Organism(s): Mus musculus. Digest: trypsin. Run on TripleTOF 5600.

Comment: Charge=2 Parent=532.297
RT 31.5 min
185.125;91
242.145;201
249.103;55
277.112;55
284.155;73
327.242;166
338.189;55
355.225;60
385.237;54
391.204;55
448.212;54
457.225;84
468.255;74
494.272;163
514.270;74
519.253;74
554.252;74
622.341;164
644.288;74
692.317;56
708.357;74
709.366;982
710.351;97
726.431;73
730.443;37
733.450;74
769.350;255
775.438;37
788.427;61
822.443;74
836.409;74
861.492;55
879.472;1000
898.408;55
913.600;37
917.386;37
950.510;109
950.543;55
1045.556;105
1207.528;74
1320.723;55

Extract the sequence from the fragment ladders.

With a charge of 2+, the precursor at m/z 532.297 amounts to 1062.579 Da as a neutral molecule.

From the C-terminus, the y series, with water plus one proton (19.018) as its origin:
y2 338.189: +319.171 = perhaps R + Y (order unknown)
y? 494.272: +156.083 = perhaps R, or G + V (order unknown)
y? 622.341: +128.069 = Q
y? 709.366: +87.025 = S
y? 822.443: +113.077 = L/I
y? 879.472: +57.029 = G
y? 950.510: +71.038 = A
Last y ion to whole peptide (MH+): 113.08 = L/I

Together the steps give LAGLSQ{156.083}{319.171}, with each open stretch written as its mass. L is written for L/I.

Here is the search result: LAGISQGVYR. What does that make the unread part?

Gap 156.083 -> GV (156.090)
Gap 319.171 -> YR (319.164)
Calculated mass 1062.582 Da; observed 1062.579 Da.

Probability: 99%
Interpreted peaks: 338.189 (y2) | 494.272 (y4) | 622.341 (y5) | 709.366 (y6) | 822.443 (y7) | 879.472 (y8) | 950.510 (y9)